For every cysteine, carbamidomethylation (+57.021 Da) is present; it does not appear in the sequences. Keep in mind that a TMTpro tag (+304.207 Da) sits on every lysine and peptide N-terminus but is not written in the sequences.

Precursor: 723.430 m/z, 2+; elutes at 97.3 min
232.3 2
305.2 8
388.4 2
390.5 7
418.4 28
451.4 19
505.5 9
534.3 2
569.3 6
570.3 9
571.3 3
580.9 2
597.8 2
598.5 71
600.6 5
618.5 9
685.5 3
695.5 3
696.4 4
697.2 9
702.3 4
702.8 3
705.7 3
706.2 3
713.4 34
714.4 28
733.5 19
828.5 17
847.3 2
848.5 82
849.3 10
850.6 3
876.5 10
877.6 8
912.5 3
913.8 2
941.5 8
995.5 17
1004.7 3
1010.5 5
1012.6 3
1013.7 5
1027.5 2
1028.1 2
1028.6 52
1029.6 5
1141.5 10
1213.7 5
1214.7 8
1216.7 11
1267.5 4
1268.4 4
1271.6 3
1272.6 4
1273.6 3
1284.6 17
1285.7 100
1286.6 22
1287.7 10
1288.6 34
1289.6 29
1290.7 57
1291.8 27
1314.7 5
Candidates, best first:
- LSLDDFK, very high
Mods: only the fixed ones; Formula: C54[13C]14H110N10[15N]4O19; Calculated mass: 1444.8423 Da; Matched intensity: 44%; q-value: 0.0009; Stretches of unproven order: none
Fragment matches: y1 (451.4) | y2 (598.5) | y3 (713.4) | y4 (828.5) | y5 (941.5) | y6 (1028.6) | b1 (418.4) | b2 (505.5) | b3 (618.5) | b4 (733.5) | b5 (848.5) | b6 (995.5) | y3-H2O (695.5) | y3-NH3 (696.4) | a1 (390.5) | b5 iso1 (849.3) | y6 iso1 (1029.6)

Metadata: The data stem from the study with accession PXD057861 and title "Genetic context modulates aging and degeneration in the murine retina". The sample was sourced from Mus musculus. The sample: material: retina; mixed conditions: nine mouse strains at 4, 12 and 18 months, both sexes, plus pooled carrier channel. The digestion used trypsin. Fragmentation: CID; instrument: Orbitrap Eclipse. Fragments were measured at unit resolution, so match them within 0.5 m/z.